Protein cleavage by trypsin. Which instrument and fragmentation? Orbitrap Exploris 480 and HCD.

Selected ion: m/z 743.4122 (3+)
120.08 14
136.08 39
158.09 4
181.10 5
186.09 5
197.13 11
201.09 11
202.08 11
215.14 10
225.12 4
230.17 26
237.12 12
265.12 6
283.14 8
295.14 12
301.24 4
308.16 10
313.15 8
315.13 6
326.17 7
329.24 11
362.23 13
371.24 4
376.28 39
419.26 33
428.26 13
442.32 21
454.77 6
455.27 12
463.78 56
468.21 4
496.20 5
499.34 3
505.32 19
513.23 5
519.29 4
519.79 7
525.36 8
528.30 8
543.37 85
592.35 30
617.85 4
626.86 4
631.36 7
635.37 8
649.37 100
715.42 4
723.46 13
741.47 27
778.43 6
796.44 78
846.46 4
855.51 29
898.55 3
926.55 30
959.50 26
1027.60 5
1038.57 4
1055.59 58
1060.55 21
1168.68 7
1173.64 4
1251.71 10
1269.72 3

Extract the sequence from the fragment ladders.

The precursor is at m/z 743.4122, its charge is 3+, and its neutral mass is 2227.215 Da.

y series from the C-terminal end, starting value H2O + H+ (19.018):
y1 376.28: +357.26 = K(+229.16)
y2 505.32: +129.04 = E
y3 592.35: +87.03 = S
y4 649.37: +57.02 = G
y5 796.44: +147.07 = F
y6 959.50: +163.06 = Y
y7 1060.55: +101.05 = T
y8 1173.64: +113.09 = L/I
MH+ minus the last y ion: 1054.58 = a stretch of undetermined residues

We read the b series from the N-terminus, starting from a proton (1.007):
b1 329.24: +328.23 = V with the terminal +229.16
b2 442.32: +113.08 = L/I
b3 543.37: +101.05 = T
b5 741.47: +198.10 = possibly P + T (order not shown)
b6 855.51: +114.04 = N
b7 926.55: +71.04 = A
b8 1055.59: +129.04 = E
b9 1168.68: +113.09 = L/I
b10 1269.72: +101.04 = T

Partial sequence: [+229.1629]-VLT[198.10 Da]NAELTYFGSEK[+229.1629]. L = Leu or Ile.

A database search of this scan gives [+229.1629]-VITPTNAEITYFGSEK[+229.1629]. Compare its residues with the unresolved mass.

198.10 = PT (calculated 198.100)
The whole peptide comes to 2227.214 Da, against 2227.215 measured.

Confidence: near certain
Labelled peaks: 376.28 [y1 +K[+229.1629]] | 505.32 [y2 +E] | 592.35 [y3 +S] | 649.37 [y4 +G] | 796.44 [y5 +F] | 959.50 [y6 +Y] | 1060.55 [y7 +T] | 1173.64 [y8 +I] | 329.24 [b1 +[+229.1629]-V] | 442.32 [b2 +I] | 543.37 [b3 +T] | 741.47 [b5 +PT] | 855.51 [b6 +N] | 926.55 [b7 +A] | 1055.59 [b8 +E] | 1168.68 [b9 +I] | 1269.72 [b10 +T] | 631.36 [y4-H2O] | 778.43 [y5-H2O] | 525.36 [b3-H2O] | 723.46 [b5-H2O] | 1038.57 [b8-NH3] | 1251.71 [b10-H2O] | 301.24 [a1] | 898.55 [a7] | 1027.60 [a8] | 158.09 [NA-CO internal] | 186.09 [NA internal] | 197.13 [IT-H2O internal] | 201.09 [AE internal] | 215.14 [IT internal] | 237.12 [TY-CO internal] | 265.12 [TY internal] | 295.14 [PTN-H2O internal] | 313.15 [PTN internal] | 315.13 [NAE internal] | 513.23 [PTNAE internal] | 120.08 [immonium F] | 136.08 [immonium Y] | 230.17 [tag ion]